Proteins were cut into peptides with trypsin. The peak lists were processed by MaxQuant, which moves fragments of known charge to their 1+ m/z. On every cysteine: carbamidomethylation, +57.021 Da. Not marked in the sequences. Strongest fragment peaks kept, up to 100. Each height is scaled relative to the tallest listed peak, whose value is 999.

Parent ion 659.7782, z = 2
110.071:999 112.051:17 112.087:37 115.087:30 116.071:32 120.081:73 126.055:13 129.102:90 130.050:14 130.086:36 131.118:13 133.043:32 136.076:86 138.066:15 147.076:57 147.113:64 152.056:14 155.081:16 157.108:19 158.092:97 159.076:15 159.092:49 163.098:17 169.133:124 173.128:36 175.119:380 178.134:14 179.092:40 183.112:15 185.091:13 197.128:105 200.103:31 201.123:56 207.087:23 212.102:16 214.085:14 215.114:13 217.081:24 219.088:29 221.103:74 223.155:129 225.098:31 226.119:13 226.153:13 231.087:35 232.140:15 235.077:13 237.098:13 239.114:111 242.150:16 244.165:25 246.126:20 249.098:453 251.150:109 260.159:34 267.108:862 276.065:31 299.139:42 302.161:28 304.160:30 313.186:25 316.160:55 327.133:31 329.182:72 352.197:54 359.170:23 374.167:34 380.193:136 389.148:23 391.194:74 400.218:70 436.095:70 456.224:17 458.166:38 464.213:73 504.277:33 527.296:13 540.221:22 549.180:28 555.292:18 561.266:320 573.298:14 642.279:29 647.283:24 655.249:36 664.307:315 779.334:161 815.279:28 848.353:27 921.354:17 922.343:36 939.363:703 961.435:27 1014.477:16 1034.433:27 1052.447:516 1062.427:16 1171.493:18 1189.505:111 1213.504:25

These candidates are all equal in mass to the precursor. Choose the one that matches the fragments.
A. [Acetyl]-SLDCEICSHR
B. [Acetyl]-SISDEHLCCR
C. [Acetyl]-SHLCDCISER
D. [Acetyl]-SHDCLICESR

[Acetyl]-SHLCDCISER, choice C. How many b and y ions does each candidate match? 3 for A, 3 for B, 15 for C and 8 for D.

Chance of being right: 99%
Ions assigned: y1 (175.12) | y2 (304.16) | y3 (391.19) | y4 (504.28) | y5 (664.31) | y6 (779.33) | y7 (939.36) | y8 (1052.45) | y9 (1189.51) | b1 (130.05) | b2 (267.11) | b3 (380.19) | b4 (540.22) | b5 (655.25) | b6 (815.28) | y1-H2O (157.11) | y1-NH3 (158.09) | y3-NH3 (374.17) | y5-NH3 (647.28) | y7-H2O (921.35) | y7-NH3 (922.34) | y8-H2O (1034.43) | y9-H2O (1171.49) | b2-H2O (249.10) | a2 (239.11) | a3 (352.20) | IS-CO internal (173.13) | IS-H2O internal (183.11) | IS internal (201.12) | SE internal (217.08) | HL-CO internal (223.16) | HL internal (251.15) | CD internal (276.07) | LCD internal (389.15) | CDC internal (436.10) | LCDC internal (549.18) | Imm-H (110.07) | Imm-R-NH3 (112.09) | Imm-C(cam) (133.04)